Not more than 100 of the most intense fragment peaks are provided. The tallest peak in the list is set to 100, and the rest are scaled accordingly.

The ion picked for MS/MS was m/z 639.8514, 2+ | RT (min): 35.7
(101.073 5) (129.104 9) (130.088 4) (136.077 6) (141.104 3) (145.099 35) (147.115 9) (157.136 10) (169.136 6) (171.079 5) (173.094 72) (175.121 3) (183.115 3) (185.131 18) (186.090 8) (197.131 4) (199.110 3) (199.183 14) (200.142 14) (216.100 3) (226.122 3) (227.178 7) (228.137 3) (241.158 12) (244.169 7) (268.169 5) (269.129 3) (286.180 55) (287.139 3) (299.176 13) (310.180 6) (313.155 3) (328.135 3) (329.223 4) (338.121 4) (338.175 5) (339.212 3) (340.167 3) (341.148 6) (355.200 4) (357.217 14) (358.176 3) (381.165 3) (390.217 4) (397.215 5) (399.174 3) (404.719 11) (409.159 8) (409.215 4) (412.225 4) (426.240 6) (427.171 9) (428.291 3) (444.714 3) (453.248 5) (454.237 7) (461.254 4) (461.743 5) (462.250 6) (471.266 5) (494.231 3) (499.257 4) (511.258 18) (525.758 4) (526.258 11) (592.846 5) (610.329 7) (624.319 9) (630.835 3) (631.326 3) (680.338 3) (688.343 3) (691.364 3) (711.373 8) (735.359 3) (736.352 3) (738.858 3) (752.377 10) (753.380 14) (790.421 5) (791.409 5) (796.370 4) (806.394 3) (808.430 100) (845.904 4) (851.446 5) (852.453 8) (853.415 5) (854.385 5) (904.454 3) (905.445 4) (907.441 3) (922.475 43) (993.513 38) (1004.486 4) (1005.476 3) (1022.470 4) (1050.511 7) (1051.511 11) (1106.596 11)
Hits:
1. TALANPTVNSYK (90%)
Molecular formula: C56H91N15O19
Calculated mass: 1277.6616 Da
Precursor error: +20.8 ppm
Share of listed intensity explained: 64%
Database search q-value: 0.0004
Peak assignments: [(129.10, "y1-H2O"), (130.09, "y1-NH3"), (136.08, "imm(Y)"), (145.10, "a2"), (147.12, "y1"), (157.14, "internal-AL-CO"), (173.09, "b2"), (185.13, "internal-AL"), (186.09, "internal-AN"), (199.11, "internal-PT"), (268.17, "b3-H2O"), (286.18, "b3"), (299.18, "internal-LAN"), (310.18, "y2"), (313.16, "internal-NPT"), (329.22, "a4"), (357.22, "b4"), (397.22, "y3"), (404.72, "y7++"), (412.23, "internal-NPTV"), (453.25, "b5-H2O"), (454.24, "b5-NH3"), (461.74, "y8++"), (471.27, "b5"), (494.23, "y4-NH3"), (499.26, "internal-PTVNS"), (511.26, "y4"), (610.33, "y5"), (630.84, "precursor-H2O++"), (711.37, "y6"), (790.42, "y7-H2O"), (791.41, "y7-NH3"), (808.43, "y7"), (905.45, "y8-NH3"), (922.48, "y8"), (993.51, "y9"), (1106.60, "y10")]

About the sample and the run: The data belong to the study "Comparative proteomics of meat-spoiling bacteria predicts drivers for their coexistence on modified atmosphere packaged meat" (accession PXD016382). Sample conditions: material: bacterial cells; medium: meat simulation medium; time: exponential growth phase. Cleavage enzyme: trypsin. Which instrument and fragmentation? Q Exactive HF-X and HCD.